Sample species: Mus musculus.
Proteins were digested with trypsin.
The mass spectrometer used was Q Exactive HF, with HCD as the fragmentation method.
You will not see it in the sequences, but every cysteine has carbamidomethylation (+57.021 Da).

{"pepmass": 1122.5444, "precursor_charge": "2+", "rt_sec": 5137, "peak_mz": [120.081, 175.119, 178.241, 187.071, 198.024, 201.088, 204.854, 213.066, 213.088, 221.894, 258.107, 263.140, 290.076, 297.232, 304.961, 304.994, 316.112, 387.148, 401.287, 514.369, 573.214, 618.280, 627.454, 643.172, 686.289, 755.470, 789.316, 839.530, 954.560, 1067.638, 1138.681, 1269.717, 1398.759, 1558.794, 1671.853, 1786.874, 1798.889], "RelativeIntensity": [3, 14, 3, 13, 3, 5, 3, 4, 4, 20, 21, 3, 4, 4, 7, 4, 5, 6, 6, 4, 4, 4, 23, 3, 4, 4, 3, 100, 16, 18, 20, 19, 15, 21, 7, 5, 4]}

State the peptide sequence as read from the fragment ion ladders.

Precursor at m/z 1122.5444 and 2+, hence neutral mass 2243.074 Da.

y series, read from the C-terminus, starting from water plus a proton (19.018):
y1 175.119: +156.101 = R
y3 401.287: +226.168 = maybe L/I + L/I
y4 514.369: +113.082 = L/I
y5 627.454: +113.085 = L/I
y7 839.530: +212.076 = a gap, perhaps D + P
y8 954.560: +115.030 = D
y9 1067.638: +113.078 = L/I
y10 1138.681: +71.043 = A
y11 1269.717: +131.036 = M
y12 1398.759: +129.042 = E
y13 1558.794: +160.035 = C(+57.02)
Beyond the last y ion, up to the whole peptide (MH+): 685.29 = an unread stretch

Take a proton (1.007) as the start and read the b series from the N-terminus:
b(n) 187.071: +186.064 = a gap, perhaps W, or A + D, or E + G
b(n) 258.107: +71.036 = A
b(n) 573.214: +315.107 = a gap, perhaps E + W
b(n) 686.289: +113.075 = L/I

These steps get as far as {186.064}A{315.107}LCEMALD{212.076}LL{226.168}R, leaving the gaps open. I and L are not distinguished.

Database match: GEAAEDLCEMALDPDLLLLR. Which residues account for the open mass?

GE accounts for the 186.064 gap (calc. 186.064).
AED accounts for the 315.107 gap (calc. 315.107).
PD accounts for the 212.076 gap (calc. 212.080).
LL accounts for the 226.168 gap (calc. 226.168).
Whole peptide: calculated 2243.081 Da, measured 2243.074.

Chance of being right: 98%
Assignments: y7+ 839.530; y5+ 627.454; b3+ 258.107; y13+ 1558.794; y10+ 1138.681; y11+ 1269.717; y9+ 1067.638; y8+ 954.560; y12+ 1398.759; y1+ 175.119; b2+ 187.071; y14+ 1671.853; y3+ 401.287; AAED internal 387.148; AED internal 316.112; EA internal 201.088; DP internal 213.088; b7+ 686.289; b6+ 573.214; y4+ 514.369